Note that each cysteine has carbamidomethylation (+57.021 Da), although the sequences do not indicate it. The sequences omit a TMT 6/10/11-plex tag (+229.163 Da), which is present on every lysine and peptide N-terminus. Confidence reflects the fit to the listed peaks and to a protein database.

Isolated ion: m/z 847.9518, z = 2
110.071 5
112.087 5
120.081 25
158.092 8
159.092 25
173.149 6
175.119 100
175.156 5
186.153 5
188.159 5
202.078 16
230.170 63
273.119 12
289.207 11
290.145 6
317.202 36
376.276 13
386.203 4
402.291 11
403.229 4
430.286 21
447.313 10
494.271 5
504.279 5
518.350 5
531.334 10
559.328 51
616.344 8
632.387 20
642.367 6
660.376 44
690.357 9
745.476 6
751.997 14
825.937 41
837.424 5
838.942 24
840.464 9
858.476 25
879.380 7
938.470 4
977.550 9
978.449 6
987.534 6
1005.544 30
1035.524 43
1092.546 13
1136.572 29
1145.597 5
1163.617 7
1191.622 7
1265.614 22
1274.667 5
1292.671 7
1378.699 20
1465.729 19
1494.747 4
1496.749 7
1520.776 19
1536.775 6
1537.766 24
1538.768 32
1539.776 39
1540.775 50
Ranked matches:
- SLETPTFWTIDR | 0.99
Calculated monoisotopic mass: 1693.8878 Da | Intensity explained: 65% | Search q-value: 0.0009 | From protein: Hemin receptor (EU348_08330, A0A411DLN4) | Residues: 253-264 | Measured neutral mass: 1693.889 Da
Assigned peaks: 175.12 -> y1+ | 230.17 -> cleaved tag | 559.33 -> b3+ | 660.38 -> b4+ | 1035.52 -> y8+ | 317.20 -> b1+ | 1005.54 -> b7+ | 1136.57 -> y9+ | 120.08 -> Imm-F | 159.09 -> Imm-W | 858.48 -> b6+ | 838.94 -> precursor-H2O++ | 1265.61 -> y10+ | 430.29 -> b2+ | 1378.70 -> y11+ | 1520.78 -> b11+ | 273.12 -> y2-NH3+ | 289.21 -> a1+ | 402.29 -> a2+ | 531.33 -> a3+ | 977.55 -> a7+ | 840.46 -> b6-H2O+ | 690.36 -> y5+ | 158.09 -> y1-NH3+ | 1191.62 -> b8+ | 1292.67 -> b9+ | 987.53 -> b7-H2O+ | 290.15 -> y2+ | 642.37 -> b4-H2O+ | 837.42 -> y6+ | 504.28 -> y4+ | 112.09 -> Imm-R-NH3 | 1274.67 -> b9-H2O+ | 386.20 -> y3-NH3+ | 403.23 -> y3+ | 938.47 -> y7+

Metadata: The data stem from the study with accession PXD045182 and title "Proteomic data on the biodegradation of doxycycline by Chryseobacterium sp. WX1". Source organism: Chryseobacterium sp. P567. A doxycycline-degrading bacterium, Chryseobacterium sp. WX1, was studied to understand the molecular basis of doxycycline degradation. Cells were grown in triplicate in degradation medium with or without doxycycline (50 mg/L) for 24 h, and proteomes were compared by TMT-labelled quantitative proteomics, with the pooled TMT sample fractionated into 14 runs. Experimental condition: strain: WX1; material: cells; time: 24 h; medium: doxycycline degradation medium. Digested with trypsin. How were the spectra acquired? On Orbitrap Exploris 480, using HCD.